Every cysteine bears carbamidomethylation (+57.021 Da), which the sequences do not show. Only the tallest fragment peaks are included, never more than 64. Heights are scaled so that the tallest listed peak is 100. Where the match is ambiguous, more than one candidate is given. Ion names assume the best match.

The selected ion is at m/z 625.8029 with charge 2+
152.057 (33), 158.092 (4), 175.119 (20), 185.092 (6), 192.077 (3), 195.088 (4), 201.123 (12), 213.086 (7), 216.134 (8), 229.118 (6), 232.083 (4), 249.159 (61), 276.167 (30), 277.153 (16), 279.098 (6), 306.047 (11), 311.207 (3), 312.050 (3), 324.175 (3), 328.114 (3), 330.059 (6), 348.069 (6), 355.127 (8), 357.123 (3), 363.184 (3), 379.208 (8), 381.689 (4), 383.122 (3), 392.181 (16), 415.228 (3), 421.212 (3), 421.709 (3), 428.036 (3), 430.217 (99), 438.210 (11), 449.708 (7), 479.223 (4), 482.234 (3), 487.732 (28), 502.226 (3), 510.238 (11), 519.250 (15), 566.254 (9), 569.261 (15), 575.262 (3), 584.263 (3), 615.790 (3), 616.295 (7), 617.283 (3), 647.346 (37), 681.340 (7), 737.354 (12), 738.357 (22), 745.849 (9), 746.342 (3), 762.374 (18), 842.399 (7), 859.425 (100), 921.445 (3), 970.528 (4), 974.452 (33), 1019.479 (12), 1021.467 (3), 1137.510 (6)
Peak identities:
175.119,y1
276.167,y2
519.250,y4
647.346,y5
324.175,y5^2
762.374,y6
381.689,y6^2
859.425,y7
430.217,y7^2
974.452,y8
487.732,y8^2
1137.510,y9
569.261,y9^2
277.153,b2
392.181,b3
158.092,y1-NH3
502.226,y4-NH3
842.399,y7-NH3
421.212,y7-H2O^2
421.709,y7-NH3^2
479.223,b8-H2O^2
249.159,a2
617.283,precursor-NH3^2
185.092,int DP-CO
213.086,int DP
279.098,int YD
328.114,int DPD
584.263,int PDKNE
Matches:
* LYDPDKNETR (confidence 99%)
Mods: none | Formula: C53H83N15O20 | Precursor mass error: -2.1 ppm | Share of listed intensity explained: 68% | Backbone bonds with an ion: 8 of 9 | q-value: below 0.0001 | Taxon: Ruegeria pomeroyi | Order not shown by the fragments: N7-E8

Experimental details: Organisms in this study: Alteromonas macleodii and Ruegeria pomeroyi DSS-3. The sample: strain: DSS-3; material: cells; medium: glucose + acetate. Peptides were generated by digestion with trypsin. The mass spectrometer used for acquisition was Orbitrap Fusion.